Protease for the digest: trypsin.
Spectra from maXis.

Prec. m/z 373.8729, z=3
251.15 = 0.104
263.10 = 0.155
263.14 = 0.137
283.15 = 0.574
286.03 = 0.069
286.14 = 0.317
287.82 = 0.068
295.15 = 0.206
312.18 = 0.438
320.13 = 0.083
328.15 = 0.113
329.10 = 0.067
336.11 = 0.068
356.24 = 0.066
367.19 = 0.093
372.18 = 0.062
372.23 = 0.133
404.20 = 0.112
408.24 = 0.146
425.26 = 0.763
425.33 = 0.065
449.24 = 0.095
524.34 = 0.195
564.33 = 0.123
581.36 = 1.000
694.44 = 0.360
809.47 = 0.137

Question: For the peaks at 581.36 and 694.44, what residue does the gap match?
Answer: The spacing comes out at 113.08. That corresponds to leucine or isoleucine (L/I), residue mass 113.08.

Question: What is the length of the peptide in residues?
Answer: Residue count: 9.

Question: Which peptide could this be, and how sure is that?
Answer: YFDLGVLHR (99%)

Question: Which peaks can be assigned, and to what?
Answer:
| m/z | ion |
|---|---|
| 251.15 | internal LH |
| 263.10 | internal FD |
| 283.15 | a2 |
| 286.14 | internal DLG |
| 295.15 | y2-NH3 |
| 312.18 | y2 |
| 408.24 | y3-NH3 |
| 425.26 | y3 |
| 524.34 | y4 |
| 564.33 | y5-NH3 |
| 581.36 | y5 |
| 694.44 | y6 |
| 809.47 | y7 |

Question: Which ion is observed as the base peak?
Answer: Peak at m/z 581.36, assigned y5: the last 5 residues (GVLHR), charge 1+.

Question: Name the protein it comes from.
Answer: Isocitrate dehydrogenase [NADP] (LOC123443997, A0A8I6XZL8), residues 107 to 115; number of other genes with the same peptide: 2.

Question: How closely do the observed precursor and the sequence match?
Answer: The m/z calculates to 373.8697, so the error is +8.6 ppm.